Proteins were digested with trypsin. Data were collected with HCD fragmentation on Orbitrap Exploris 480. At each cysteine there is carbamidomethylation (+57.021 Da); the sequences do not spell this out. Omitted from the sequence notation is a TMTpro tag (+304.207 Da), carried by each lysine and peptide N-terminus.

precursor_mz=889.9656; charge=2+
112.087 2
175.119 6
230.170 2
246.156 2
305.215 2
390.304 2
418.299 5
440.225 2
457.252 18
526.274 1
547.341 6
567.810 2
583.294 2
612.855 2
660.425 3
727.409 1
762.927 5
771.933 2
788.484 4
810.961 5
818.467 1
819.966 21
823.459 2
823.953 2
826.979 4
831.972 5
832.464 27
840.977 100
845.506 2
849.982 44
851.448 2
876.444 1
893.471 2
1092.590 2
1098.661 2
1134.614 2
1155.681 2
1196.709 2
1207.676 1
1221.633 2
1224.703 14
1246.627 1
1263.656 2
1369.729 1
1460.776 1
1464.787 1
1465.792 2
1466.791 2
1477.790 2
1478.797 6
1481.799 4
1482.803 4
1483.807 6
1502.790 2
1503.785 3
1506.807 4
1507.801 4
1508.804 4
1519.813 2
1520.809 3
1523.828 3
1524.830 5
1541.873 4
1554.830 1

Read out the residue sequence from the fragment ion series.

Converting the precursor at m/z 889.9656 (2+) to neutral mass gives 1777.917 Da.

Stepping through the y ions from the C-terminus, beginning from water plus a proton (19.018):
y1 175.119: +156.101 = R
y2 246.156: +71.037 = A
y4 457.252: +211.096 = a gap (could be N + P, in either order)
Gap from the last y ion to MH+: 1321.67 = a gap of unknown composition

Beginning at a proton (1.007), read the b ions from the N-terminus:
b1 418.299: +417.292 = L/I with the terminal +304.21
b2 547.341: +129.042 = E
b3 660.425: +113.084 = L/I
b4 788.484: +128.059 = Q
b5 845.506: +57.022 = G
b7 1098.661: +253.155 = a gap (could be P + R, in either order)
b8 1155.681: +57.020 = G

Across the two ladders, b 1155.681 to the complement of y 457.252: 167.00 = S(+79.97)

Reading, N- to C-terminus: LELQG{253.155}GS(+79.97){211.096}AR (unresolved stretches are given as masses). L is written for L/I.

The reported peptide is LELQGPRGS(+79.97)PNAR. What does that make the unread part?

253.155 = PR (calculated 253.154)
211.096 = PN (calculated 211.096)
The whole peptide comes to 1777.916 Da, against 1777.917 measured.

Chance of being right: 99%
Peak assignments:
m/z 112.087: imm R-NH3
m/z 175.119: y1
m/z 246.156: y2
m/z 305.215: whole tag
m/z 390.304: a1
m/z 418.299: b1
m/z 440.225: y4-NH3
m/z 457.252: y4
m/z 526.274: y5-H3PO4
m/z 547.341: b2
m/z 567.810: y11-H3PO4^2
m/z 583.294: y6-H3PO4
m/z 612.855: b9-H3PO4^2
m/z 660.425: b3
m/z 788.484: b4
m/z 840.977: prec-H3PO4^2
m/z 845.506: b5
m/z 893.471: y9-H3PO4
m/z 1098.661: b7
m/z 1134.614: y11-H3PO4
m/z 1155.681: b8
m/z 1224.703: b9-H3PO4
m/z 1263.656: y12-H3PO4